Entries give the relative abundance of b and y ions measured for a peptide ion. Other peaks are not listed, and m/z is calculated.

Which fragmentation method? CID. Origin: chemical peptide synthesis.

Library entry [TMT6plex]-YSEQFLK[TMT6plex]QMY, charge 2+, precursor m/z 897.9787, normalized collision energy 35
393.234   10 (b1)
456.265   2 (y5++)
480.266   4 (b2)
609.308   14 (b3)
677.892   47 (b7++)
737.367   15 (b4)
741.922   100 (b8++)
798.438   28 (y4)
807.442   82 (b9++)
911.522   10 (y5)
997.519   14 (b6)
1058.591   11 (y6)
1186.649   12 (y7)
1315.692   6 (y8)
1354.777   4 (b7)
1402.724   14 (y9)

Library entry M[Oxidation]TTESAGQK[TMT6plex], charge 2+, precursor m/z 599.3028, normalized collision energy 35
249.090   13 (b2)
350.138   3 (b3)
376.276   44 (y1)
475.261   10 (y7++)
479.181   19 (b4)
504.334   22 (y2)
525.785   5 (y8++)
561.356   100 (y3)
566.213   15 (b5)
632.393   24 (y4)
637.250   19 (b6)
694.271   3 (b7)
719.425   60 (y5)
822.330   12 (b8)
848.468   20 (y6)
949.515   16 (y7)
1050.563   4 (y8)

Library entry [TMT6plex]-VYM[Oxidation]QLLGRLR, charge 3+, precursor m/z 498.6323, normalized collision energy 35
175.119   37 (y1)
222.656   2 (y3++)
251.166   7 (y4++)
288.203   31 (y2)
307.708   22 (y5++)
329.239   66 (b1)
364.250   14 (y6++)
428.280   37 (y7++)
444.304   7 (y3)
492.302   74 (b2)
501.326   13 (y4)
501.797   9 (y8++)
583.329   16 (y9++)
603.847   70 (b8++)
614.410   77 (y5)
639.337   31 (b3)
660.389   100 (b9++)
727.494   8 (y6)
767.396   66 (b4)
855.552   2 (y7)
880.480   16 (b5)
993.564   1 (b6)

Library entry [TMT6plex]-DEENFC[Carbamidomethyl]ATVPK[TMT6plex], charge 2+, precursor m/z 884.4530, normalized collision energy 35
345.197   8 (b1)
376.276   11 (y1)
473.328   100 (y2)
474.240   21 (b2)
572.397   6 (y3)
603.282   10 (b3)
673.445   10 (y4)
717.325   13 (b4)
744.482   8 (y5)
864.394   15 (b5)
904.512   8 (y6)
1024.424   13 (b6)
1051.581   5 (y7)
1095.461   15 (b7)
1165.624   6 (y8)
1196.509   25 (b8)
1294.666   5 (y9)
1295.578   43 (b9)
1392.630   1 (b10)
1423.709   3 (y10)

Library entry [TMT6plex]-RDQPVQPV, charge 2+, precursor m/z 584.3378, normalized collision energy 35
215.139   17 (y2)
343.198   3 (y3)
363.708   2 (b4++)
386.271   2 (b1)
413.243   10 (b5++)
477.272   100 (b6++)
501.298   32 (b2)
525.798   29 (b7++)
539.319   7 (y5)
629.357   10 (b3)
667.377   10 (y6)
726.410   1 (b4)
825.478   17 (b5)
953.537   43 (b6)

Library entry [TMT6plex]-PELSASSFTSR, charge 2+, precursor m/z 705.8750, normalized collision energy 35
262.151   4 (y2)
327.223   2 (b1)
363.199   3 (y3)
456.266   100 (b2)
478.246   4 (y9++)
510.267   11 (y4)
542.767   2 (y10++)
569.350   51 (b3)
597.299   13 (y5)
656.382   42 (b4)
684.331   68 (y6)
727.419   25 (b5)
755.368   31 (y7)
814.451   32 (b6)
842.400   62 (y8)
901.483   29 (b7)
955.484   95 (y9)
1048.551   21 (b8)
1084.527   16 (y10)
1149.599   24 (b9)
1236.631   35 (b10)

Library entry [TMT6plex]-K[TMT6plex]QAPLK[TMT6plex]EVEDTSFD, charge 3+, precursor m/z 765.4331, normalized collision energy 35
281.113   5 (y2)
294.218   3 (b1++)
358.247   12 (b2++)
393.766   25 (b3++)
498.834   5 (b5++)
587.428   8 (b1)
677.463   18 (b6++)
706.361   20 (y10++)
713.262   5 (y6)
715.487   100 (b2)
741.984   18 (b7++)
786.524   8 (b3)
791.518   20 (b8++)
856.040   15 (b9++)
913.553   43 (b10++)
964.077   23 (b11++)
1007.593   40 (b12++)
1508.768   5 (y11)

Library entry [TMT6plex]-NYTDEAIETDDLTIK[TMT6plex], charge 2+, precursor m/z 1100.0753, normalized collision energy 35
344.213   9 (b1)
376.276   33 (y1)
489.360   17 (y2)
507.276   11 (b2)
590.407   19 (y3)
608.324   9 (b3)
703.492   77 (y4)
723.351   100 (b4)
818.518   57 (y5)
846.941   1 (y13++)
852.394   37 (b5)
923.431   50 (b6)
928.472   2 (y14++)
933.545   13 (y6)
1034.593   36 (y7)
1036.515   56 (b7)
1163.636   41 (y8)
1165.557   45 (b8)
1266.605   7 (b9)
1276.720   22 (y9)
1347.757   23 (y10)
1381.632   32 (b10)
1476.799   40 (y11)
1496.659   49 (b11)
1591.826   8 (y12)
1609.743   10 (b12)
1692.874   10 (y13)
1710.791   6 (b13)
1823.875   5 (b14)
1855.937   4 (y14)

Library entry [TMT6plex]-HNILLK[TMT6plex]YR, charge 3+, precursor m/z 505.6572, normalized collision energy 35
175.119   20 (y1)
241.140   20 (b2++)
297.682   33 (b3++)
338.182   7 (y2)
348.224   7 (y3++)
354.224   17 (b4++)
367.229   23 (b1)
404.766   13 (y4++)
410.766   7 (b5++)
461.308   17 (y5++)
481.272   37 (b2)
517.850   10 (y6++)
574.871   43 (y7++)
589.395   77 (b6++)
594.356   27 (b3)
670.926   100 (b7++)
695.440   10 (y3)
707.440   17 (b4)
808.524   10 (y4)
820.524   3 (b5)
921.608   7 (y5)
1148.735   3 (y7)

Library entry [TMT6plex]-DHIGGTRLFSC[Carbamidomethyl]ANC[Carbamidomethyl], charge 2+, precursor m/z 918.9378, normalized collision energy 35
293.091   1 (y2)
345.197   33 (b1)
364.129   1 (y3)
482.256   13 (b2)
483.770   3 (b7++)
524.159   2 (y4)
540.312   3 (b8++)
593.261   1 (y10++)
595.340   13 (b3)
611.191   2 (y5)
613.846   4 (b9++)
621.771   4 (y11++)
652.362   6 (b4)
657.362   4 (b10++)
678.313   2 (y12++)
709.383   5 (b5)
737.377   9 (b11++)
746.843   14 (y13++)
758.260   8 (y6)
772.896   23 (b12++)
810.431   9 (b6)
829.917   100 (b13++)
871.344   9 (y7)
966.532   4 (b7)
1027.445   5 (y8)
1079.616   5 (b8)
1128.492   2 (y9)
1185.514   9 (y10)
1226.684   9 (b9)
1242.535   32 (y11)
1313.716   3 (b10)
1355.620   9 (y12)
1492.678   37 (y13)
1544.784   4 (b12)

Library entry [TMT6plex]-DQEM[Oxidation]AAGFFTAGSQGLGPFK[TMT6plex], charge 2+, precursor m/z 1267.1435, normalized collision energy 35
376.276   23 (y1)
602.298   31 (b3)
620.397   38 (y3)
677.418   100 (y4)
749.334   23 (b4)
790.502   15 (y5)
820.371   23 (b5)
847.524   62 (y6)
891.408   38 (b6)
948.429   15 (b7)
975.582   15 (y7)
1031.019   23 (y18++)
1062.615   15 (y8)
1095.498   46 (b8)
1119.636   85 (y9)
1190.673   54 (y10)
1242.566   38 (b9)
1291.721   46 (y11)
1343.614   15 (b10)
1414.651   23 (b11)
1438.789   62 (y12)
1471.672   15 (b12)
1558.704   15 (b13)
1585.858   23 (y13)
1642.879   77 (y14)
1686.763   23 (b14)
1713.916   38 (y15)
1743.785   8 (b15)
1784.953   23 (y16)
1856.869   38 (b16)
1913.890   23 (b17)
1931.989   15 (y17)

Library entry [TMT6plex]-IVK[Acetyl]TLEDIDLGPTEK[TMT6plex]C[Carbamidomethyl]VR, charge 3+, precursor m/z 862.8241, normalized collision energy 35
343.254   7 (b1)
357.242   1 (b4++)
396.242   6 (y4++)
413.784   2 (b5++)
434.218   1 (y3)
442.323   8 (b2)
460.763   1 (y5++)
559.813   7 (y7++)
588.324   9 (y8++)
612.428   12 (b3)
644.866   100 (y9++)
702.379   4 (y10++)
713.476   10 (b4)
758.921   43 (y11++)
783.453   1 (b12++)
791.476   4 (y4)
816.435   8 (y12++)
826.560   8 (b5)
833.977   3 (b13++)
937.498   3 (y14++)
955.603   8 (b6)
988.022   9 (y15++)
1021.566   2 (y6)
1070.630   23 (b7)
1073.075   8 (y16++)
1077.127   1 (b15++)
1118.619   7 (y7)
1122.609   16 (y17++)
1157.142   3 (b16++)
1175.640   12 (y8)
1183.714   4 (b8)
1206.677   7 (b17++)
1288.724   4 (y9)
1298.740   26 (b9)
1403.751   2 (y10)
1411.825   4 (b10)
1468.846   2 (b11)
1516.835   1 (y11)